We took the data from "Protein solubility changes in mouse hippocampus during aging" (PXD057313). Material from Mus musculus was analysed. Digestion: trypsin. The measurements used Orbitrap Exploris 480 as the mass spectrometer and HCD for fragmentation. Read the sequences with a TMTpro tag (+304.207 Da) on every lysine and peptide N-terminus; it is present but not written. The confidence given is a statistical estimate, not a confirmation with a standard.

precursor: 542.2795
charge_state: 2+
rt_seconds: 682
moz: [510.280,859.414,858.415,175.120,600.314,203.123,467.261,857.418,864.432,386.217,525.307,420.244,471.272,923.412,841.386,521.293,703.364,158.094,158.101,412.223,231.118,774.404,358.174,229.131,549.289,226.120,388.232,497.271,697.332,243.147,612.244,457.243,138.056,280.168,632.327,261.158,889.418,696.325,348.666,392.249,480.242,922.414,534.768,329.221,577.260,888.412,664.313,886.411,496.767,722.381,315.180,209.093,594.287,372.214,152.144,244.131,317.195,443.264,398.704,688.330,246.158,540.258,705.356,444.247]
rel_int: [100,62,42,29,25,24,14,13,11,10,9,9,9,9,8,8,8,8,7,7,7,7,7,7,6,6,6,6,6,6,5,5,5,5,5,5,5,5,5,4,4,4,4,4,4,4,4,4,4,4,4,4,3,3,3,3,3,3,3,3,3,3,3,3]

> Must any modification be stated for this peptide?
Yes, the following: oxidation on M3.

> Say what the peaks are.
175.12 (y1); 246.16 (y2); 317.20 (y3); 388.23 (y4); 664.31 (y6); 420.24 (b1); 549.29 (b2); 696.33 (b3); 158.09 (y1-NH3); 229.13 (y2-NH3); 471.27 (y5-CH4SO); 600.31 (y6-CH4SO); 632.33 (b3-CH4SO); 703.36 (b4-CH4SO); 774.40 (b5-CH4SO); 392.25 (a1); 521.29 (a2); 510.28 (precursor-CH4SO++)

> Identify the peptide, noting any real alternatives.
DEM(ox)AAAR [firm, 99%]

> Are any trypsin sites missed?
Count: 0.

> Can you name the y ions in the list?
y1, y2, y3, y4 and y6.

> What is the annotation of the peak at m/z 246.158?
The signal at m/z 246.158 corresponds to y2, namely the last 2 residues (AR), charge 1+.

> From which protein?
Catenin alpha-2 (Ctnna2, Q61301), residues 204 to 210.